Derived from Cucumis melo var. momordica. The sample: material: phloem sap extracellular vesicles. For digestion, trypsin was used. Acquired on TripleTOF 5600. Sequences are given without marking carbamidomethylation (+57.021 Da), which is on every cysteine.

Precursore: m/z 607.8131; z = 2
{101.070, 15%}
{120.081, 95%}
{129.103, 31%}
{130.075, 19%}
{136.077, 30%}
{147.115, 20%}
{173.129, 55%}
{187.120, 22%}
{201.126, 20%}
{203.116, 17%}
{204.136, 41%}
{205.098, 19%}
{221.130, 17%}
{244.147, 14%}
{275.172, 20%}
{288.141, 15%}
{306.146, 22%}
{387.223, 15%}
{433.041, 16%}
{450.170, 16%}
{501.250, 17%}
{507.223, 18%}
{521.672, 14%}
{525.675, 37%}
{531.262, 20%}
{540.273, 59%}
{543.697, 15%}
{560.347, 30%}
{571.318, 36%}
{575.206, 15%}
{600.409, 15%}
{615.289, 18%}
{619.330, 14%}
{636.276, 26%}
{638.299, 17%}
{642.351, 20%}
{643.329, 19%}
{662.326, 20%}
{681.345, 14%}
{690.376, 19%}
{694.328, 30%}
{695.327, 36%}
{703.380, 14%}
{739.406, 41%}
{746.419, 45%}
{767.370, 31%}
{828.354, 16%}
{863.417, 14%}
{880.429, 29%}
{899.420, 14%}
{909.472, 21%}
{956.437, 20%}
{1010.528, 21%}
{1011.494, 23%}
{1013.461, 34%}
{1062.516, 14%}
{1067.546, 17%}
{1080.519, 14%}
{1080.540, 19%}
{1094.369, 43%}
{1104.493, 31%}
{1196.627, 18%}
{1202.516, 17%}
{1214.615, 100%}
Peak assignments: imm F 120.081; y1-H2O 129.103; imm Y 136.077; y1 147.115; y2 204.136; b2 205.098; b3 306.146; y5 560.347; y6 746.419; y7 909.472; y8 1010.528; b8 1011.494; y9 1067.546; precursor 1214.615
Rank 1: FGTYWIKDGK, firm, 99%
Modifications: none
Formula: C59H83N13O15
Calculated monoisotopic mass: 1213.6132 Da
Error: -1.2 ppm
Matched intensity: 32%
Bond coverage: 7 of 9
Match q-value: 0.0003
Protein: monodehydroascorbate reductase (NADH) (E5676_scaffold352G003660, A0A5D3DNM4)
Protein positions: 381-390
Protein's organism: Cucumis melo
Stretches of unproven order: I6-D8